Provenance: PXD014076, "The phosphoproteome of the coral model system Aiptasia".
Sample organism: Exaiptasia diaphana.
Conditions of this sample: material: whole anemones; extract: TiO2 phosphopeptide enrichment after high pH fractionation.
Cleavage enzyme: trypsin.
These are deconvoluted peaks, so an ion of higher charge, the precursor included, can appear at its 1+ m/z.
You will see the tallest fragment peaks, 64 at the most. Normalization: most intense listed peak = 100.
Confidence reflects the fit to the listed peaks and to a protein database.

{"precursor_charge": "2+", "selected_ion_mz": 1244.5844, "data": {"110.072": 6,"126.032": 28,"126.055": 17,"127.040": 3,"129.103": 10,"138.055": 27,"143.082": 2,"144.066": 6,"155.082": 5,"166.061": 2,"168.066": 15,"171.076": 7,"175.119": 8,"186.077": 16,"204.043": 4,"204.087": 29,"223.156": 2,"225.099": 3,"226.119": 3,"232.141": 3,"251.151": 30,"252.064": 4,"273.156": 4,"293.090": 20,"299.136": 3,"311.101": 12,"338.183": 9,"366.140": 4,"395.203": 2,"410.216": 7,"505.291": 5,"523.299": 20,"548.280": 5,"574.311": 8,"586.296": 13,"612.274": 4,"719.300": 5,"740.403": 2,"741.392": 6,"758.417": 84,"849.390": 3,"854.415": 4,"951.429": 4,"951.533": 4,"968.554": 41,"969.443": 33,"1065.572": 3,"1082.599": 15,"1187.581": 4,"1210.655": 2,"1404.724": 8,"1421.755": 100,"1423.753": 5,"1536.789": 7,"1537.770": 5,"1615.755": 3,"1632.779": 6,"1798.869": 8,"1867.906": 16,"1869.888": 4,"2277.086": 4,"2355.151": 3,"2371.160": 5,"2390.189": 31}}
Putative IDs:
#1 LHSGKS(ph)FDDPNQNPIPLNTASR | 0.99
Chemical formula: C103H163N32O38P | Cleavages seen: 13 of 21 | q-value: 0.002 | Measured neutral mass: 2487.154 Da | Stretches of unproven order: L1-H2, F7-D8, P10-N11, P14-I15, P16-L17, N18-S21
Explained peaks:
110.072: immonium H
175.119: y1
223.156: a2
225.099: int. HS
251.151: b2
273.156: int. SGK
338.183: b3
395.203: b4
410.216: int. HSGK
505.291: b5-H2O
523.299: b5
548.280: y5
740.403: y7-H2O
741.392: y7-NH3
758.417: y7
854.415: b8-H3PO4
951.533: y9-NH3
968.554: y9
969.443: b9-H3PO4
1065.572: y10-NH3
1082.599: y10
1210.655: y11
1404.724: y13-NH3
1421.755: y13
1536.789: y14
1632.779: b15-H3PO4
1798.869: y16
1867.906: y17-H3PO4
2277.086: y21-H3PO4